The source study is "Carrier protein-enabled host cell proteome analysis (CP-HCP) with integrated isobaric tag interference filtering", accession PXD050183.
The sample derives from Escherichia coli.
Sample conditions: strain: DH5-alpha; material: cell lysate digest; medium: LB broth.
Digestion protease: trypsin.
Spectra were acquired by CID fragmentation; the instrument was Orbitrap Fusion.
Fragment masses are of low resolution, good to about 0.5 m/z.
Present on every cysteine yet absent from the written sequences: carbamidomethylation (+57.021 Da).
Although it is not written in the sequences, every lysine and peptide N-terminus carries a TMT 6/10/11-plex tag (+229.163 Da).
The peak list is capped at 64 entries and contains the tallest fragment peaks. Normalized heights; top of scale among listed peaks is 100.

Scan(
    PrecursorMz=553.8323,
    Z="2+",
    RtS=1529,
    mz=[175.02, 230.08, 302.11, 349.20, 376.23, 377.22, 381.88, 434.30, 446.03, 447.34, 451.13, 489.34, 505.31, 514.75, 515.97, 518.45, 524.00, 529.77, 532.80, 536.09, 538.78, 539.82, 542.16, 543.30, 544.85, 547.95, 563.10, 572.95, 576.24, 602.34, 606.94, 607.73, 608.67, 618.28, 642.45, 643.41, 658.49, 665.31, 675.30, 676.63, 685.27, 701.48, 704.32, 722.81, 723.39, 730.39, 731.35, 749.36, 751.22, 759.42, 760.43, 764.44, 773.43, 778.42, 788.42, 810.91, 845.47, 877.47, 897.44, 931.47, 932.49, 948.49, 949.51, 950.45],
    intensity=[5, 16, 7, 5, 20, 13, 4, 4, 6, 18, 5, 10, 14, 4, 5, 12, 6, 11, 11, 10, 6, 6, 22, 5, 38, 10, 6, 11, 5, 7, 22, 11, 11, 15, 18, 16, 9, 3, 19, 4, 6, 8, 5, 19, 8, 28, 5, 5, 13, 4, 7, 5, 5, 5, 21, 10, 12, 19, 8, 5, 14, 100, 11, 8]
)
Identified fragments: {"y1 +R": 175.02, "y5": 489.34, "y6 +I": 602.34, "y8 +GA": 730.39, "b1 +F": 377.22, "b2 +G": 434.30, "b3 +A": 505.31, "b4 +I": 618.28, "b5 +G": 675.30, "b6 +I": 788.42, "b7 +G": 845.47, "b8 +S": 932.49, "y3-NH3": 302.11, "a1": 349.20, "a6": 760.43, "parent-H2O++": 544.85, "y8 M+1": 731.35}
Interpretation: FGAIGIGSR
Chance of being right: 0.99
Formula: C47[13C]4H84N13[15N]O13
Precursor mass error: +4.8 ppm
Protein: Protein MioC (mioC, P58208)
Taxon: Escherichia coli
Stretches of unproven order: none